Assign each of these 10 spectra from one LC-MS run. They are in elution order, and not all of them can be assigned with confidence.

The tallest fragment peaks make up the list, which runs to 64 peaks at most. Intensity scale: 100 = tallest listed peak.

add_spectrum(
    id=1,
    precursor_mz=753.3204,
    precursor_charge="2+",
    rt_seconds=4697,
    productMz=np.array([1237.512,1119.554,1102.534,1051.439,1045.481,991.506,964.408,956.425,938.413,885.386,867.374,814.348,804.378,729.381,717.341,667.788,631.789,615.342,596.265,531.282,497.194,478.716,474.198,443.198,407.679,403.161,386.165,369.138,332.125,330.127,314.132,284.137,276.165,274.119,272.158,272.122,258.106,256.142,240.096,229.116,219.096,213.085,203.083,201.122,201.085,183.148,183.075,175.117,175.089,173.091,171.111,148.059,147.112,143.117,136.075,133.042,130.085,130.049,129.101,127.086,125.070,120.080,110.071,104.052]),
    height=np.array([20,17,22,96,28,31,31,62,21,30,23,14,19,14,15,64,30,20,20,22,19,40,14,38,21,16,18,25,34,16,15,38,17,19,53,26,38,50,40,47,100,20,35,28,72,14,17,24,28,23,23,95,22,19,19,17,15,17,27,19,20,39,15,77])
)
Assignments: {"y2": 219.096, "y1": 148.059, "imm(M)": 104.052, "y2-H2O": 201.085, "b9": 956.425, "b2-H2O": 240.096, "b2": 258.106, "int(MAE)": 332.125, "b8": 885.386, "int(EAA)": 272.122, "b3-H2O": 369.138, "b8-H2O": 867.374, "b9-H2O": 938.413, "b5-H2O": 596.265, "b4-H2O": 497.194, "int(AAM)": 274.119, "int(QEQ)": 386.165, "y1-H2O": 130.049, "y3-H2O": 330.127, "int(AMAE)": 403.161, "b7": 814.348}
Putative IDs:
* EQEQVEAAAMAEAE [highly likely, 90%]

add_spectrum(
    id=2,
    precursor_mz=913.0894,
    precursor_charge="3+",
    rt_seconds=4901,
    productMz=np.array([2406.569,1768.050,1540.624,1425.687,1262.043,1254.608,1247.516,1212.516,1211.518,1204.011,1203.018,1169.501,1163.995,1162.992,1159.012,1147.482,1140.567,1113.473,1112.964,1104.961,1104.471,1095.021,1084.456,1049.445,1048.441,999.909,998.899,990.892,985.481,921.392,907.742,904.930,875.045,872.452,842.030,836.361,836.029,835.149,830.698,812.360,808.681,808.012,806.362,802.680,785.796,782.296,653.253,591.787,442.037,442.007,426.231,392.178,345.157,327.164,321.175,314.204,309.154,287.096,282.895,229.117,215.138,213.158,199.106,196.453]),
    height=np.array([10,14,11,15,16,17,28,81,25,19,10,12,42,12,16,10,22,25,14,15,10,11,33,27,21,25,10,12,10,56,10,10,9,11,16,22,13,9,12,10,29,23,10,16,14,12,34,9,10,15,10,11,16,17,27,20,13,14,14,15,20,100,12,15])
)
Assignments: {"b2": 213.158, "y20++": 1212.516, "y19++": 1163.995, "y6": 653.253, "y20+++": 808.681, "y17++": 1049.445, "y3": 321.175, "y16++": 999.909, "y18++": 1113.473, "b3": 314.204, "y20-NH3++": 1204.011, "int(PTQ)": 327.164, "y18-NH3++": 1104.961, "int(PTQ-H2O)": 309.154, "y7": 782.296, "int(PTQV)": 426.231, "y18-H2O++": 1104.471}
Putative IDs:
* VLTPTQVQNRPTC[+57.0215]IEW[+31.9898]EGC[+57.0215]DSSK [less likely, 35%]

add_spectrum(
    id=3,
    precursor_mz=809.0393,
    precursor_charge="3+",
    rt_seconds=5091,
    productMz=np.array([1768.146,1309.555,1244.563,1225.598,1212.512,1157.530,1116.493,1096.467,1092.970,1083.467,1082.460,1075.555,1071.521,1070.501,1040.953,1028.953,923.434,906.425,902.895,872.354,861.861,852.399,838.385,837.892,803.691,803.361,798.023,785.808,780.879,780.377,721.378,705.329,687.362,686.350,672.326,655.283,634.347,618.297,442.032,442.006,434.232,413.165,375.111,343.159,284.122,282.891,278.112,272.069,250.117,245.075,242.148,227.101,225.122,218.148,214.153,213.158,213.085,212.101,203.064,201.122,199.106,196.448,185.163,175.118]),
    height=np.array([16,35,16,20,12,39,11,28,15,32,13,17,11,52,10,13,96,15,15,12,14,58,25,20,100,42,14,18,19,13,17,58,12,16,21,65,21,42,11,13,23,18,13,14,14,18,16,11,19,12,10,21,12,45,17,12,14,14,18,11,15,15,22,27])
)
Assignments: {"y9": 923.434, "y12++": 655.283, "y12": 1309.555, "y10": 1083.467, "y1": 175.118, "y4": 434.232, "a2": 185.163, "y6": 634.347, "int(DAEP)": 413.165, "y7": 721.378, "b6": 686.350, "int(NEV)": 343.159, "b2": 213.158, "y11": 1212.512}
Putative IDs:
* VLMNEVP[+15.9949]DAEPEC[+57.0215]DSSSISTAR picked at isotope +2 [more likely than not, 70%]
* VLM[+15.9949]NEVPDAEPEC[+57.0215]DSSSISTAR picked at isotope +2 [less likely, 15%]
Positional isomers that this scan does not fully resolve.

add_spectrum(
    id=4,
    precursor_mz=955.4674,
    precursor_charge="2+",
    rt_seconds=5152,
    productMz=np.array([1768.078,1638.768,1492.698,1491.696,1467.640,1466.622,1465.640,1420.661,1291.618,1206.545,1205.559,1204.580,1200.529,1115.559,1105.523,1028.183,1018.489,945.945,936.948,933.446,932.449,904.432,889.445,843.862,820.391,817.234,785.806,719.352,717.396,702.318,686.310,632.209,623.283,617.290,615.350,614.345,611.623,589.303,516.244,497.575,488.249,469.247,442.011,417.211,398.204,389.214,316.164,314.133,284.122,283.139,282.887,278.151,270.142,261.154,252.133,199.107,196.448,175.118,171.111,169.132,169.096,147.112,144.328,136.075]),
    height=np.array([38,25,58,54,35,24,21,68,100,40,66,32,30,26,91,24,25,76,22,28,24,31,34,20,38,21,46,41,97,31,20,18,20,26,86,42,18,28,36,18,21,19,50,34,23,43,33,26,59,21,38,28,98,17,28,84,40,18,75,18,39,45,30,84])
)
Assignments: {"y11": 1291.618, "b3": 270.142, "y5": 717.396, "y9": 1105.523, "b2": 199.107, "p-NH3++": 945.945, "a2": 171.111, "y12": 1420.661, "y13 isotope": 1492.698, "y13": 1491.696, "y1": 147.112, "a4": 389.214, "int(PA)": 169.096, "int(PAFAE)": 516.244, "y7": 889.445, "b4": 417.211, "int(PAF)": 316.164, "y10": 1204.580, "y12-NH3++": 702.318, "b3-H2O": 252.133, "b6": 617.290, "y14": 1638.768, "y8": 1018.489, "b5": 488.249, "b7-H2O": 686.310}
Putative IDs:
* TPAFAESVSEGDVRWEK picked at isotope +2 [almost certain, 99%]

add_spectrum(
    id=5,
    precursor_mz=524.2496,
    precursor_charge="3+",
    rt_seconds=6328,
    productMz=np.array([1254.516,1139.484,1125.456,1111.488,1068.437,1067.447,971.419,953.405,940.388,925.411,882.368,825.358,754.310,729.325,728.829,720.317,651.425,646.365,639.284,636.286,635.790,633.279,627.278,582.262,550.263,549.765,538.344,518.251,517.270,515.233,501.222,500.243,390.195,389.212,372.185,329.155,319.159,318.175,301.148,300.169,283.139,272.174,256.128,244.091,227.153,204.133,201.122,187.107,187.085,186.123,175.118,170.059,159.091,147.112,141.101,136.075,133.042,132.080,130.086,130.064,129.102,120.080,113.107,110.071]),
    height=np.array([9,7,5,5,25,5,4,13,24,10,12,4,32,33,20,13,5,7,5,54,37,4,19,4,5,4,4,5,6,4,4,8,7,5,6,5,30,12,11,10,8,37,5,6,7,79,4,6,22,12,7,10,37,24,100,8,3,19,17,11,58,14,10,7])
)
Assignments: {"y2": 204.133, "y1-H2O": 129.102, "y11++": 636.286, "a2": 272.174, "imm(W)": 159.091, "y12++": 729.325, "y3": 319.159, "y1": 147.112, "y4-NH3++": 187.085, "y11-H2O++": 627.278, "y1-NH3": 130.086, "imm(F)": 120.080, "y12-H2O++": 720.317, "y2-H2O": 186.123, "y3-H2O": 301.148, "b2": 300.169, "imm(Y)": 136.075, "y4": 390.195, "y2-NH3": 187.107, "int(DQ)": 244.091, "y4-H2O": 372.185, "int(GDR)": 329.155, "y5": 518.251, "y9++": 550.263, "b9-H2O++": 582.262, "y6": 633.279, "int(WGDR)": 515.233, "y5-NH3": 501.222}
Putative IDs:
* LWGDRYFDQAN[+0.9840]GK [highly likely, 85%]
* LWGDRYFDQ[+0.9840]ANGK [less likely, 10%]
Positional isomers that this scan does not fully resolve.

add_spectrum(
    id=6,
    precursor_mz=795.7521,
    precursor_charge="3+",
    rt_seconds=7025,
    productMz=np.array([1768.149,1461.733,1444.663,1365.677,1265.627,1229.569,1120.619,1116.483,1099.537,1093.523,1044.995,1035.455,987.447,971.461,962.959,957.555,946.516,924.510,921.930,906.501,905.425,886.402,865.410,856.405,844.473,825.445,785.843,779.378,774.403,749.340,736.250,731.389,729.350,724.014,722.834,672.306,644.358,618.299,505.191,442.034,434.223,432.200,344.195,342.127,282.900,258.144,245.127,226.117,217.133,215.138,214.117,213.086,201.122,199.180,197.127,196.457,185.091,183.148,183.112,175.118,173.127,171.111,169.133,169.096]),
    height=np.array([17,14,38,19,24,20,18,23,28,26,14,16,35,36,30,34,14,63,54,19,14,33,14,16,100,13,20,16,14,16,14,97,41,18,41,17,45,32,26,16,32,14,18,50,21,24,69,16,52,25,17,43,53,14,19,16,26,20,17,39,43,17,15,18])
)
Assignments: {"y8": 844.473, "y7": 731.389, "b9": 924.510, "int(PDE)": 342.127, "y6": 644.358, "y9": 957.555, "y4": 434.223, "int(PDEY)": 505.191, "y2-H2O": 258.144, "b12": 1265.627, "b9-H2O": 906.501, "y10": 1120.619, "y13": 1461.733, "b8": 825.445}
Putative IDs:
* SKPQPSISVPDEYLISPITGEK [highly likely, 90%]

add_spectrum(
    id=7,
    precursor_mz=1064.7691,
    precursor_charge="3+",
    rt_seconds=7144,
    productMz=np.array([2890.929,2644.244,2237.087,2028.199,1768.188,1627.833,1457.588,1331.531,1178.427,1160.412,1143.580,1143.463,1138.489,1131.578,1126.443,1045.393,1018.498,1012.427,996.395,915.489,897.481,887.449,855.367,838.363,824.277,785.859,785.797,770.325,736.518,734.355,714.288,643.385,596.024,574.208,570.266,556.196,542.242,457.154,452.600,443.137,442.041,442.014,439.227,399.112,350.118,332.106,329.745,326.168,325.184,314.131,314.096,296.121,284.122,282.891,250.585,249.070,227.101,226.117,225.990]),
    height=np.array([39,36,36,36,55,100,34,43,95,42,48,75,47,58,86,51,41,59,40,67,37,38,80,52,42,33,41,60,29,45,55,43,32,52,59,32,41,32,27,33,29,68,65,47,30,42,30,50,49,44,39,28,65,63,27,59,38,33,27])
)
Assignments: {"y11": 1178.427, "b11-NH3": 1126.443, "b11": 1143.463, "int(DPA)": 284.122, "int(PVQN)": 439.227, "b8": 770.325, "y2": 249.070, "b10": 1012.427, "int(PVQNM)": 570.266, "b6": 574.208, "int(PVQ)": 325.184, "b4-NH3": 399.112, "int(PES)": 314.131, "y11-H2O": 1160.412, "y3-H2O": 332.106, "y7": 824.277, "b6-H2O": 556.196, "y3": 350.118, "int(PES-H2O)": 296.121}
Putative IDs:
* QGDDASPVQNMPESP[+15.9949]IDTDPADATEEDTDD picked at isotope +1 [about even, 45%]
* QGDDASPVQNMP[+15.9949]ESPIDTDPADATEEDTDD picked at isotope +1 [about even, 40%]
Positional isomers that this scan does not fully resolve.

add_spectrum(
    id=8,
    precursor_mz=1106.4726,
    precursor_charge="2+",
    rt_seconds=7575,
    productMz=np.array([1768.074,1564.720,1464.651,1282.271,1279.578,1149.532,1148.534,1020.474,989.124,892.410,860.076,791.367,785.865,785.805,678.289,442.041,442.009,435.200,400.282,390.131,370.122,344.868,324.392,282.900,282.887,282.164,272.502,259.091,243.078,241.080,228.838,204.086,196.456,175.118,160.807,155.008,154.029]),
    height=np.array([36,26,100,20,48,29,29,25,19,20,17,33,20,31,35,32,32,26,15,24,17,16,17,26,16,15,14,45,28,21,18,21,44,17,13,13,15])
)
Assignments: {"y12": 1464.651, "y10": 1279.578, "y5": 678.289, "y6": 791.367, "y9 isotope": 1149.532, "y9": 1148.534, "b2-H2O": 243.078, "y3": 435.200, "y8": 1020.474, "b3": 390.131, "y7": 892.410, "y1": 175.118}
Putative IDs:
* EMEEEVGQMQQTIQDMER picked at isotope +1 [almost certain, 99%]

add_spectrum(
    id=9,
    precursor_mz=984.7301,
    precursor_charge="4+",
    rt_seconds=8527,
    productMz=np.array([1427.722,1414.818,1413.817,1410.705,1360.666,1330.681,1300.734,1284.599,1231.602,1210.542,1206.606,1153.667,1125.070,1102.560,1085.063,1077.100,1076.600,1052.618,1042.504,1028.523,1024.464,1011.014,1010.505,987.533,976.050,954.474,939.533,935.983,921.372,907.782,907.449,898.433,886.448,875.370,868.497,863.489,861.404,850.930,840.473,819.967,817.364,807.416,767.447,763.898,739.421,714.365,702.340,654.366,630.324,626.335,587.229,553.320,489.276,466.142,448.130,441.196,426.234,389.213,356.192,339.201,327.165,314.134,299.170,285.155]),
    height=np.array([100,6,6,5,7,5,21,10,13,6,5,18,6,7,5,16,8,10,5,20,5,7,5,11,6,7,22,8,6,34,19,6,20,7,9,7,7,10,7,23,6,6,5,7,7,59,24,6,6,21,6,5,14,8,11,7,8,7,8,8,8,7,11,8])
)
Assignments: {"y13": 1427.722, "y13++": 714.365, "y6": 626.335, "y20++": 1028.523, "y17++": 886.448, "y5": 489.276, "y11": 1231.602, "int(QIG)": 299.170, "y9": 987.533, "b4-H2O": 448.130, "y16++": 850.930, "int(LNQ)": 356.192, "y18++": 935.983, "b4": 466.142, "int(GQV)": 285.155, "y10": 1102.560, "y8": 840.473, "int(PVED)": 441.196, "y7": 739.421, "y14++": 763.898, "y15++": 807.416, "y21++": 1085.063, "y12": 1330.681, "y13-NH3": 1410.705}
Putative IDs:
* SMSC[+57.0215]P[+15.9949]STGLTEENLNQIGQVASSVPVEDFTIHGGLSR picked at isotope +2 [more likely than not, 75%]
* SM[+15.9949]SC[+57.0215]PSTGLTEENLNQIGQVASSVPVEDFTIHGGLSR picked at isotope +2 [less likely, 5%]
Positional isomers that this scan does not fully resolve.

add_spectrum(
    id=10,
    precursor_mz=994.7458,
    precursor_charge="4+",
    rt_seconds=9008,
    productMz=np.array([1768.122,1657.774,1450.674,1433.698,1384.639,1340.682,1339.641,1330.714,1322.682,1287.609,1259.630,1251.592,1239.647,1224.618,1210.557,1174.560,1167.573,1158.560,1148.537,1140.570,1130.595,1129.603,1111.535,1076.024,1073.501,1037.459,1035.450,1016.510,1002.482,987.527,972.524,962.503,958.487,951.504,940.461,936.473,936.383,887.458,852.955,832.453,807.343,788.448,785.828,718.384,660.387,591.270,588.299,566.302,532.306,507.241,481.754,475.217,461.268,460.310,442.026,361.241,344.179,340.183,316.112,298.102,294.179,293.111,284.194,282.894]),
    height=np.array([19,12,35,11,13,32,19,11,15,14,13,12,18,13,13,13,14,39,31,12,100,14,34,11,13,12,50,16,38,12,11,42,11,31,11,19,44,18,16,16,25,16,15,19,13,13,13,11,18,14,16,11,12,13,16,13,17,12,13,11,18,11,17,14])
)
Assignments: {"y9": 1111.535, "y8": 951.504, "y11": 1339.641, "y7": 788.448, "y4": 460.310, "y10": 1224.618, "y3": 361.241, "b5-H2O": 588.299, "y6": 660.387, "b4-H2O": 475.217}
Putative IDs:
* VYTELPEINLDVPHAHSIMETFVDLC[+57.0215]YQEAVITK picked at isotope +1 [highly likely, 85%]

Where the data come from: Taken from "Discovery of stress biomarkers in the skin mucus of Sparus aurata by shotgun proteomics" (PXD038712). The sample analysed here came from Sparus aurata. Recorded for this sample: material: skin mucus; treatment: repeated net-handling. The proteins had been digested by trypsin. Instrument used: Q Exactive.